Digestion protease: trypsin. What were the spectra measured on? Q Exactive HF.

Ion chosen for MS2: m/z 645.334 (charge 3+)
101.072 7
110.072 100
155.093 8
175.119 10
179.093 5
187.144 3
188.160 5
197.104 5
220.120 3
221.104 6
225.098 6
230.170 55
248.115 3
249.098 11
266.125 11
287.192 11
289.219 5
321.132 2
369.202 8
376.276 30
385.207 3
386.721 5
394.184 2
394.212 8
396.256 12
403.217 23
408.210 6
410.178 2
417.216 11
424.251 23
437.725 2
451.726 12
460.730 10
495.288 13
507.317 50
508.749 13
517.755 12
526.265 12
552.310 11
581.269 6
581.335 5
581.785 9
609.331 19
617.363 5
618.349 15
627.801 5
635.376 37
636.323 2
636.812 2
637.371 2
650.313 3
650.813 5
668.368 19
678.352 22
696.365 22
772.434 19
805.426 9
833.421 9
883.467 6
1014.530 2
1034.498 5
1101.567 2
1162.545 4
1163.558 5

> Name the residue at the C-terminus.
K = lysine.

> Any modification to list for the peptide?
Yes; a TMT 6/10/11-plex tag on the N-terminus and a TMT 6/10/11-plex tag on K14.

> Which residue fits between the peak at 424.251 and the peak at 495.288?
A gap of 71.037 fits alanine (A), residue mass 71.037.

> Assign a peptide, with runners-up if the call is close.
(tmt)-GHAGGSHSNQHQMK(tmt) [near certain, 99%]

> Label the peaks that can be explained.
imm. Q 101.072, imm. H 110.072, int SH-CO 197.104, int SH 225.098, cleaved tag 230.170, int QH 266.125, b1 287.192, y1 376.276, y4 2+ 386.721, int QHQ 394.184, a2 396.256, b7-H2O 2+ 408.210, b7 2+ 417.216, b2 424.251, b8-H2O 2+ 451.726, b8 2+ 460.730, b3 495.288, y2 507.317, b9-H2O 2+ 508.749, b9 2+ 517.755, b4 552.310, a5 581.335, b10 2+ 581.785, b5 609.331, y3-H2O 617.363, y3-NH3 618.349, y3 635.376, b11 2+ 650.313, a6 668.368, b6-H2O 678.352, b6 696.365, y4 772.434, a7 805.426, b7 833.421, y5-NH3 883.467, y6 1014.530, b9 1034.498, y7 1101.567